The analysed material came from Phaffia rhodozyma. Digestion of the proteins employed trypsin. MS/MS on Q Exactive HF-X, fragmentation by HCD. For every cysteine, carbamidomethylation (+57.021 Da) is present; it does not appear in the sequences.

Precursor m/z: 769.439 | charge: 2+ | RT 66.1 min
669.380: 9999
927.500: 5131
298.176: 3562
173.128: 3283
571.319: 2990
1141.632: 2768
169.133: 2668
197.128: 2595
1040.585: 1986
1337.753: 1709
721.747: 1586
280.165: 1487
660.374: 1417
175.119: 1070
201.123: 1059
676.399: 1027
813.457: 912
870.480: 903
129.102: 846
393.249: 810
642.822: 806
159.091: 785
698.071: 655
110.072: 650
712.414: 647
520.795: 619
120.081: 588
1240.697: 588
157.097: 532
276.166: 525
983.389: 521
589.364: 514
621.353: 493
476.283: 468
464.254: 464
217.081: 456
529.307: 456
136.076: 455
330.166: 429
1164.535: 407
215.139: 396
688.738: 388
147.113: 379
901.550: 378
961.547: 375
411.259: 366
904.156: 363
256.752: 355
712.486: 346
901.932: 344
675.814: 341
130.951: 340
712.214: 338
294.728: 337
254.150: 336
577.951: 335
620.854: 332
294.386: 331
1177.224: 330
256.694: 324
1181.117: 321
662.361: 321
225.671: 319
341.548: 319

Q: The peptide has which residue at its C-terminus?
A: That is arginine (R).

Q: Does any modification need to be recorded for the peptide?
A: No.

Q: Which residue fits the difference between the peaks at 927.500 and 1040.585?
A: Subtraction gives 113.085, which matches the residue mass of leucine or isoleucine (L/I) (113.084).

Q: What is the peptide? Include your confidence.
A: SIPVTLGGHSLTVTR, 99%

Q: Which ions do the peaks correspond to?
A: [(110.072, "H immonium"), (169.133, "int PV-CO"), (173.128, "a2+"), (175.119, "y1+"), (197.128, "int PV"), (201.123, "b2+"), (215.139, "int TL"), (276.166, "y2+"), (280.165, "b3-H2O+"), (298.176, "b3+"), (411.259, "int IPVT"), (464.254, "y9++"), (476.283, "y4+"), (520.795, "y10++"), (571.319, "y11++"), (589.364, "y5+"), (620.854, "y12++"), (621.353, "y12++ 13C"), (660.374, "y13-H2O++"), (669.380, "y13++"), (676.399, "y6+"), (813.457, "y7+"), (870.480, "y8+"), (927.500, "y9+"), (1040.585, "y10+"), (1141.632, "y11+"), (1240.697, "y12+"), (1337.753, "y13+")]

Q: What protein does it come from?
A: Elongator complex protein 2 (A0A0F7SM53), residues 708 to 722.

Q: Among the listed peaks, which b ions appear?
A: b2 and b3.

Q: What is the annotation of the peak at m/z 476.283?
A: The signal at m/z 476.283 is annotated y4+: the last 4 residues (TVTR), charge 1+.

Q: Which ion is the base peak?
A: The peak at m/z 669.380 is y13++: the last 13 residues (PVTLGGHSLTVTR), charge 2+.